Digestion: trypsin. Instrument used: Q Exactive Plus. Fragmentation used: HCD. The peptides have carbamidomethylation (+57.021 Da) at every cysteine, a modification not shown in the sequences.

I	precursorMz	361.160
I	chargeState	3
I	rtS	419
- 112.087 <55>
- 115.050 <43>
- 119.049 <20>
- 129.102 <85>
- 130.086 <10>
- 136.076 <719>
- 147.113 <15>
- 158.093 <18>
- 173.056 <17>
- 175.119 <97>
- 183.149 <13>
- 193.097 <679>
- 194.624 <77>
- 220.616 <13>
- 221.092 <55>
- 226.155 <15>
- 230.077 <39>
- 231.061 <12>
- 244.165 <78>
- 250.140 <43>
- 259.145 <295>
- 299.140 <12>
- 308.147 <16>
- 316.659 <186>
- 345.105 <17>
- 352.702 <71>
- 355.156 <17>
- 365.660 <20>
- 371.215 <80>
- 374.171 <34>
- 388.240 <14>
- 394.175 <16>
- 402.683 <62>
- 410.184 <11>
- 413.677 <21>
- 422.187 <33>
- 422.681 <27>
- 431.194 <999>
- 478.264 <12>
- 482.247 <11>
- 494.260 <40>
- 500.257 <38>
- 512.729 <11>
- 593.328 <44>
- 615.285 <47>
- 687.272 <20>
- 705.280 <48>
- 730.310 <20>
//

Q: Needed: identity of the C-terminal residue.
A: Arginine (R)

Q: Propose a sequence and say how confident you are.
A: GYGGDDEGRR
Confidence in the match: very strong

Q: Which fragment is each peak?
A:
175.12 → y1 +R
388.24 → y3 +GR
194.62 → y3++
259.15 → y4++ +E
316.66 → y5++ +D
374.17 → y6++ +D
402.68 → y7++ +G
431.19 → y8++ +G
512.73 → y9++ +Y
221.09 → b2 +GY
158.09 → y1-NH3
371.22 → y3-NH3
500.26 → y4-NH3
250.14 → y4-H2O++
615.29 → y5-NH3
308.15 → y5-NH3++
730.31 → y6-NH3
365.66 → y6-NH3++
422.19 → y8-H2O++
422.68 → y8-NH3++
193.10 → a2
355.16 → precursor-H2O+++
115.05 → GG internal
173.06 → GD internal
230.08 → GGD internal
231.06 → DD internal
345.11 → GGDD internal
112.09 → immonium R-NH3
136.08 → immonium Y